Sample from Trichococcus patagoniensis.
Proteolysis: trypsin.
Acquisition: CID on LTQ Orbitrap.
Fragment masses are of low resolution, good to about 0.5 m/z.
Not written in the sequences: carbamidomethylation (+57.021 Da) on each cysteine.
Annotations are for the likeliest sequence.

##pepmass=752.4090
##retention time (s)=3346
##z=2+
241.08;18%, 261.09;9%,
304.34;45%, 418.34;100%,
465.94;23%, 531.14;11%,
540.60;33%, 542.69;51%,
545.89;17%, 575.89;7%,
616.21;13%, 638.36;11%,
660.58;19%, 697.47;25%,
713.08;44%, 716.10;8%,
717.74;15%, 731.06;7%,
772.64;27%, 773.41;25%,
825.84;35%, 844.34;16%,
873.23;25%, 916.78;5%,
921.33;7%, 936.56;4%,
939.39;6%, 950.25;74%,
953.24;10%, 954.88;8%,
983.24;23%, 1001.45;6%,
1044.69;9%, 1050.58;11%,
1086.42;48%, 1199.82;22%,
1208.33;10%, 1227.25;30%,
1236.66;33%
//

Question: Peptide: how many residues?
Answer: Residues: 12.

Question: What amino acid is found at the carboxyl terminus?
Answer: That is arginine (R).

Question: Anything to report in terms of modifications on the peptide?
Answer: No.

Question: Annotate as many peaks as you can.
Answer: 304.34 y2, 418.34 y3, 531.14 y4, 660.58 y5, 844.34 b7, 1001.45 y8, 1086.42 b9

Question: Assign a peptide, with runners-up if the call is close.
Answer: EFLLDLIELNER
Posterior probability: 99%

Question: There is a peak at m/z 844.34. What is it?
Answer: The peak at m/z 844.34 is b7: the first 7 residues (EFLLDLI), charge 1+.

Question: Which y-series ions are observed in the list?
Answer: y2, y3, y4, y5 and y8.

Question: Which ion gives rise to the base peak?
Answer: At m/z 418.34: y3, corresponding to the last 3 residues (NER), charge 1+.